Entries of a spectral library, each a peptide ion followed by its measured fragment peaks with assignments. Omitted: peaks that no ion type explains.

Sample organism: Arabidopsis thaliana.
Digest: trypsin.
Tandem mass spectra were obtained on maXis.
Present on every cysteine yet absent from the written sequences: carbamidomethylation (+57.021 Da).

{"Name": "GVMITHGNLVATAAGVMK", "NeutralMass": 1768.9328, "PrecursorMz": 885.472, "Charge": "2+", "masses": [685.366, 1131.630, 639.325, 288.139, 1369.725, 1022.545, 748.406, 697.366, 847.479, 434.241, 621.321, 278.151, 502.268, 678.341, 660.326, 634.846], "heights": [100, 97, 84, 78, 64, 61, 58, 50, 40, 40, 40, 39, 39, 37, 37, 35], "assignment": ["y14++", "y12+", "b6+", "b3+", "y14+", "b10+", "y8+", "b15++", "y9+", "y4+", "b6-H2O+", "y2+", "b5+", "b7-H2O+", "y7-NH3+", "y13++"]}
Confidence in the match: firm